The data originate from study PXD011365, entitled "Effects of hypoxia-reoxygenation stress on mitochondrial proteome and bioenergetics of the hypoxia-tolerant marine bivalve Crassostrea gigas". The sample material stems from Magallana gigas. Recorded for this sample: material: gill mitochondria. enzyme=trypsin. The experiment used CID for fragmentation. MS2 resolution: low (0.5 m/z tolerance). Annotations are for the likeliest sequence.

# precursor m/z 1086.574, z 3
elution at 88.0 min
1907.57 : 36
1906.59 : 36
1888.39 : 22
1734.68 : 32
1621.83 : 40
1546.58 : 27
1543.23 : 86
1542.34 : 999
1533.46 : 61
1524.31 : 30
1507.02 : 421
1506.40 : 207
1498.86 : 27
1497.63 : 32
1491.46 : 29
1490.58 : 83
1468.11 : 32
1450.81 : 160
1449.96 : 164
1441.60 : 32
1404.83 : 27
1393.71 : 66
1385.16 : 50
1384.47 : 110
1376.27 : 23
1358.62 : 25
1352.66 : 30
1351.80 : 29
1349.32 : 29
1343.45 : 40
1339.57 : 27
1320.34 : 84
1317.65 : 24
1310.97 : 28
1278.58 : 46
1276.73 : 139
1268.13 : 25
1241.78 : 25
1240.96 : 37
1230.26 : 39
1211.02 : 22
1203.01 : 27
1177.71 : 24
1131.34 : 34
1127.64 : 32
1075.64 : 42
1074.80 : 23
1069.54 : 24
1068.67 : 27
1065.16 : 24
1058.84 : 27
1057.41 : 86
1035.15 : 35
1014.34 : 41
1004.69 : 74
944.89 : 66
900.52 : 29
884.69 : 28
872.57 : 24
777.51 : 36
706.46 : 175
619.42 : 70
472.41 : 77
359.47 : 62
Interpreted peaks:
359.47 y3 +IAR
472.41 y4 +L
619.42 y5 +F
706.46 y6 +S
777.51 y7 +A
1004.69 y9 +NL
1075.64 y10 +A
1351.80 y12 +YI
884.69 y16^2
1131.34 b9
1621.83 b13
1734.68 b14 +I
1127.64 b19^2
1276.73 b22^2 +NLA
1320.34 b23^2 +S
1393.71 b24^2 +F
1449.96 b25^2 +L
1507.02 b26^2 +I
1542.34 b27^2 +A
872.57 y8-18
1404.83 y13-18
1384.47 b24-18^2
1533.46 b27-18^2
1490.58 b12 or y26-18^2
1352.66 y12 13C
What it could be:
  FLTSMWMSFVLFMITAYIANLASFLIAR (prob. 99%)
Chemical formula: C157H237N33O36S3 | Monoisotopic mass: 3256.6891 Da | Bond coverage: 14 of 27 | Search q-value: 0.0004 | Precursor neutral mass: 3256.700 Da | Order not fixed by the main ion series: F1-F9, V10-F12, T15-A16, Y17-I18, N20-L21